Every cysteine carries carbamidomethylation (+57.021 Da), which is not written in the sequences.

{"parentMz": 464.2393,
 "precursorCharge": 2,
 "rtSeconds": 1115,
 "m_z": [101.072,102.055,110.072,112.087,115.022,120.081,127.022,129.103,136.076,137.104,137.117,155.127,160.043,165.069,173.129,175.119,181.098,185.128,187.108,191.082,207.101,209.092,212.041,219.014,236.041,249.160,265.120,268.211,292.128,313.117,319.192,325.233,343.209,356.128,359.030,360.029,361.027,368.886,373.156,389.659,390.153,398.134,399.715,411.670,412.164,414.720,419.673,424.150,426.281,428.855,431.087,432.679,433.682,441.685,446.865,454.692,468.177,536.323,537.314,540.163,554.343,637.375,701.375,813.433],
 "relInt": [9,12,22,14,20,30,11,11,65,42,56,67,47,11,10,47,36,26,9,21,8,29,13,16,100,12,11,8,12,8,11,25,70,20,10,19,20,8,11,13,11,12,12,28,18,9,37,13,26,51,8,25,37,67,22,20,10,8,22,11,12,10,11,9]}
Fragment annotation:
155.127	y(1) +K(+8)
268.211	y(2) +I
325.233	y(3) +G
426.281	y(4) +T
554.343	y(5) +Q
701.375	y(6) +M(ox)
399.715	y(7)(2+) +P
137.117	y(1)-H2O
536.323	y(5)-H2O
537.314	y(5)-NH3
637.375	y(6)-CH4SO
209.092	b(2)-H2O
356.128	b(3)-H2O
102.055	a(1)
101.072	immonium Q
Proposed peptide: EPM(ox)QTGIK(+8) (99%)
Mass error: +1.9 ppm; Intensity explained: 22%; Bond coverage: 7 of 7; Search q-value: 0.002; Protein: ATP synthase F(1) complex subunit alpha, mitochondrial (ATP5F1A, P25705); Observed mass: 926.464 Da; Order not fixed by the main ion series: none

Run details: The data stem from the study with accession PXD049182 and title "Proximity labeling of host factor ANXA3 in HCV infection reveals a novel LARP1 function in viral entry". The sample: organism: Homo sapiens; hepatitis C virus; strain: Huh7.5; material: cell lysate streptavidin pull-down; extract: biotinylated proteins, streptavidin enrichment, in-gel trypsin digest. Protein cleavage by trypsin. Acquisition: HCD on Q Exactive.